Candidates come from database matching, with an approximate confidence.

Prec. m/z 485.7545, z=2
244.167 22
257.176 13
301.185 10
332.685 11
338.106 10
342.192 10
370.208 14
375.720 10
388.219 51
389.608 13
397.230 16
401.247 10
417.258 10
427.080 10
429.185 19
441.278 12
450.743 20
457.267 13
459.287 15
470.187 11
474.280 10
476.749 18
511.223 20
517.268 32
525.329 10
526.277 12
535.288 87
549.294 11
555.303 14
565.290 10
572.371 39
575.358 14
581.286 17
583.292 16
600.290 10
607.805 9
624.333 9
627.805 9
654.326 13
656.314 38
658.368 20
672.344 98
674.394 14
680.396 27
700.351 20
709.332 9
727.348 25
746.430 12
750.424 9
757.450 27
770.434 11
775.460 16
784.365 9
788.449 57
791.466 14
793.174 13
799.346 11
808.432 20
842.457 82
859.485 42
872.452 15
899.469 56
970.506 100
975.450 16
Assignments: 244.167 y2; 301.185 y3; 370.208 y4-H2O; 388.219 y4; 429.185 int(HFSG); 476.749 precursor-H2O++; 517.268 y5-H2O; 535.288 y5; 555.303 a6; 565.290 b6-H2O; 583.292 b6; 654.326 y6-H2O; 672.344 y6; 709.332 b8-H2O; 727.348 b8; 842.457 y8; 899.469 y9; 970.506 precursor
Matches:
  AGGLHFSGPK (99%)
Formula: C44H67N13O12 | Calculated monoisotopic mass: 969.5032 Da | Precursor error: -9.0 ppm | Cleavages seen: 7 of 9 | Organism: Homo sapiens | Termini: one end was not made by the enzyme | Order taken from the database: G3-L4, P9-K10

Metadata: Sample: Homo sapiens. The sample: material: esophageal biopsy. For digestion, trypsin was used. Data acquired on timsTOF Pro 2.